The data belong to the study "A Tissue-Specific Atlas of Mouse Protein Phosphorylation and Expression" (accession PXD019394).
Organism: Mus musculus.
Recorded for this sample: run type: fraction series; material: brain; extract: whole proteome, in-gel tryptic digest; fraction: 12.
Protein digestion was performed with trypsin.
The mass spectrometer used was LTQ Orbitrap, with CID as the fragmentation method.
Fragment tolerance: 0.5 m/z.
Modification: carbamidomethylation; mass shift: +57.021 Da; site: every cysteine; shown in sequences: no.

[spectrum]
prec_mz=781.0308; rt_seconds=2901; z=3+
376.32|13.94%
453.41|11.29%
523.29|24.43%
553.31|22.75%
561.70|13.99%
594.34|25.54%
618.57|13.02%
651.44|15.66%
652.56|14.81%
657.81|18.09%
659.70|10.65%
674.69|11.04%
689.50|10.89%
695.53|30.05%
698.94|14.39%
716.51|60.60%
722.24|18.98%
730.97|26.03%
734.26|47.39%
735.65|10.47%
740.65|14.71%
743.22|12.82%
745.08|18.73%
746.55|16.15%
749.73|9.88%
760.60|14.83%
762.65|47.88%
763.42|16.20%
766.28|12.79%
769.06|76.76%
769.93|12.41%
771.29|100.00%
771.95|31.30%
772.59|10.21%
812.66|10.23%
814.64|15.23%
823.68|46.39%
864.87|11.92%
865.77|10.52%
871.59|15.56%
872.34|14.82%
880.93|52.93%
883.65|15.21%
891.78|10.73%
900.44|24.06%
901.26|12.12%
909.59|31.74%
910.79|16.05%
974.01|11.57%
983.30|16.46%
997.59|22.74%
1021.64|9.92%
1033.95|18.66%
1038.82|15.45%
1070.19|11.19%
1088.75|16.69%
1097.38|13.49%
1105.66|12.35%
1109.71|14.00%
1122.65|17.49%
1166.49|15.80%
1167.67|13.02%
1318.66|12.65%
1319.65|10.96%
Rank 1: LDELQDKSESLSDN(+0.98)ATAFSNR
Reliability: 80%
Competing matches: another sequence or form, probability 20%
Neutral mass: 2340.071 Da
Fragment ions: 376.32 [y3], 523.29 [y4], 594.34 [y5], 695.53 [y6], 766.28 [y7], 814.64 [y15^2+], 730.97 [b13^2+], 823.68 [b15^2+], 909.59 [b17^2+]